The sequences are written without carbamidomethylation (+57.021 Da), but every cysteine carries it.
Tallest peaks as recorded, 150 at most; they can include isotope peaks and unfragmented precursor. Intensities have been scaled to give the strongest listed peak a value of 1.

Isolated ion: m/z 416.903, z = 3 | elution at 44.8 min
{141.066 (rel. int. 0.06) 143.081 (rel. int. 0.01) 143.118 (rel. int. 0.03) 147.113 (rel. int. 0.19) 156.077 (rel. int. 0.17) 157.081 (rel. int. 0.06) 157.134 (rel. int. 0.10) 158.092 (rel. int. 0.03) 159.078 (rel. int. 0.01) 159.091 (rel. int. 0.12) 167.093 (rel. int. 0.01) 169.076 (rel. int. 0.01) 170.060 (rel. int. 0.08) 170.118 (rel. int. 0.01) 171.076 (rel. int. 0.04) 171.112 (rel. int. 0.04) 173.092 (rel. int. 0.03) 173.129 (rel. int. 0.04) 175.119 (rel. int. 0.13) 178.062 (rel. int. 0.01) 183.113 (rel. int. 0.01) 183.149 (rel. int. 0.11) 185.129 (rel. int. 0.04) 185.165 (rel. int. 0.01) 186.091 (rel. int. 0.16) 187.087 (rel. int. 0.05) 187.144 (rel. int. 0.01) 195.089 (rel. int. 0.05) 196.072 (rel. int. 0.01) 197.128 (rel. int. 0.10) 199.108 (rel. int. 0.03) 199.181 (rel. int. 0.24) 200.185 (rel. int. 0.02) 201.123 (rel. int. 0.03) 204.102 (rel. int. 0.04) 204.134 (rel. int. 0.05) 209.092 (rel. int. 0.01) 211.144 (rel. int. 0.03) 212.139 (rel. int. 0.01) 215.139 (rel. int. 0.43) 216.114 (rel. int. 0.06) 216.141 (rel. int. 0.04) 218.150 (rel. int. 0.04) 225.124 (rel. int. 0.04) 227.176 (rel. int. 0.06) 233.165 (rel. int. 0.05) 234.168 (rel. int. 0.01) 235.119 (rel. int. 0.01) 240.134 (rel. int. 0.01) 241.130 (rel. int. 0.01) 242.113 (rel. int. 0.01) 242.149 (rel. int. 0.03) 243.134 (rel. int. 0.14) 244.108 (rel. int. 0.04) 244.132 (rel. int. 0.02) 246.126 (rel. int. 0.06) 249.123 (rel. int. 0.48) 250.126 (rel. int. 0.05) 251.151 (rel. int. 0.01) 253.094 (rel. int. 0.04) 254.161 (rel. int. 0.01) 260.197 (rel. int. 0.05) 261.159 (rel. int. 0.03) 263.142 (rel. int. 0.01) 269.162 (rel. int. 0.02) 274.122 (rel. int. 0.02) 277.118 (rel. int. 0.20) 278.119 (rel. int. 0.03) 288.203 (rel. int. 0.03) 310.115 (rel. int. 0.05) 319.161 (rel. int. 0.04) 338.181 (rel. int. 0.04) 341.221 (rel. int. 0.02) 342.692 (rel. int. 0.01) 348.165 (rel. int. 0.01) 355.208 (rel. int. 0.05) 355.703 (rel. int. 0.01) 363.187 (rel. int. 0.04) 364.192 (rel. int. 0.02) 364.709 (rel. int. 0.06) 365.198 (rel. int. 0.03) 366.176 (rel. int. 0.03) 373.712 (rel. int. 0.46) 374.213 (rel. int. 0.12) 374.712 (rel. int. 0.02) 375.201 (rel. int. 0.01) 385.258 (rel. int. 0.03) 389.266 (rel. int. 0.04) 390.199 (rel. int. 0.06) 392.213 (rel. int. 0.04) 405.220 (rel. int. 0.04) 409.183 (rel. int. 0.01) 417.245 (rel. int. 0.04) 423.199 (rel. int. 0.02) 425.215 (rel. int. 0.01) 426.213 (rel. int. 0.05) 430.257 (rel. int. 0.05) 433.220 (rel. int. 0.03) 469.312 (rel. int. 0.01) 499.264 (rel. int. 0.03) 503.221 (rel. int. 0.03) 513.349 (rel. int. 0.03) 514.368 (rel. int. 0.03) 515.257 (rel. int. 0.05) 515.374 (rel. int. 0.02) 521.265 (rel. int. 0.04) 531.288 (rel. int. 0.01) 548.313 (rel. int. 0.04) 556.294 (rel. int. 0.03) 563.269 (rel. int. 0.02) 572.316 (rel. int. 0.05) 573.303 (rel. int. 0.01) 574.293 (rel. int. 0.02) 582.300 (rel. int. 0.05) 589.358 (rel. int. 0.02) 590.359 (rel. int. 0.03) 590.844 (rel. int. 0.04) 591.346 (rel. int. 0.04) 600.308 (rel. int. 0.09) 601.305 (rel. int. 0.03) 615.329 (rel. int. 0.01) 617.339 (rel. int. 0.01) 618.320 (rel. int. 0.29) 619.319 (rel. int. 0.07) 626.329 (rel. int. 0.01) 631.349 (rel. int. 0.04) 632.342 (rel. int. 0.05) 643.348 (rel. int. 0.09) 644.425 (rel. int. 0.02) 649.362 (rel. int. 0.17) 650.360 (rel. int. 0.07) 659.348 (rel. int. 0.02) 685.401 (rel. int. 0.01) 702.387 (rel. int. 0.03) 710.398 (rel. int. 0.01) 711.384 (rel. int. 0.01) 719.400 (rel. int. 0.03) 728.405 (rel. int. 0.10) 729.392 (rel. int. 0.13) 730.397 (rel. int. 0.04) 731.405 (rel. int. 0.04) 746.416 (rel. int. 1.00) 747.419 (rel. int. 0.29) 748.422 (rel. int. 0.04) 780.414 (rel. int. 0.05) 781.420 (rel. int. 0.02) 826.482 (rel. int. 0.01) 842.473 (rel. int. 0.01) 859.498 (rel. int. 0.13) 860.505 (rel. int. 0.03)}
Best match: FEILPTRSGTK
Estimated probability: 99%
Next best: n/a
Mods: none
Formula: C56H93N15O17
Calculated monoisotopic mass: 1247.6874 Da
Intensity explained: 58%
Bonds covered: 7 of 10
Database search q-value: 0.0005
From protein: protein-glutamine gamma-glutamyltransferase (TGM3, F6YMM5)
Protein positions: 660-670
Protein's organism: Equus caballus
Peaks accounted for:
147.113 y1
392.213 y4
548.313 y5
649.362 y6
746.416 y7
373.712 y7^2
859.498 y8
430.257 y8^2
277.118 b2
390.199 b3
531.288 y5-17
631.349 y6-18
632.342 y6-17
728.405 y7-18
729.392 y7-17
364.709 y7-18^2
365.198 y7-17^2
842.473 y8-17
249.123 a2
141.066 internal GT-18
159.078 internal GT
171.112 internal PT-28
183.149 internal LP-28
199.108 internal PT
199.181 internal IL-28
211.144 internal LP
215.139 internal EI-28
225.124 internal EI-18
227.176 internal IL
243.134 internal EI
355.208 internal PTR
499.264 internal PTRSG
600.308 internal PTRSGT
200.185 internal IL-28+i
216.141 internal EI-28+i
250.126 a2+i
278.119 b2+i
374.213 y7^2+i
374.712 y7^2+2i
601.305 internal PTRSGT+i
650.360 y6+i
730.397 y7-17+i
747.419 y7+i
748.422 y7+2i
860.505 y8+i

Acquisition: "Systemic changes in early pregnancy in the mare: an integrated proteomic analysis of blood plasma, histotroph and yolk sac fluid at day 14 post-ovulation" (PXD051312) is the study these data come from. The material is from Equus caballus. The digest was prepared with trypsin. The fragmentation method was HCD.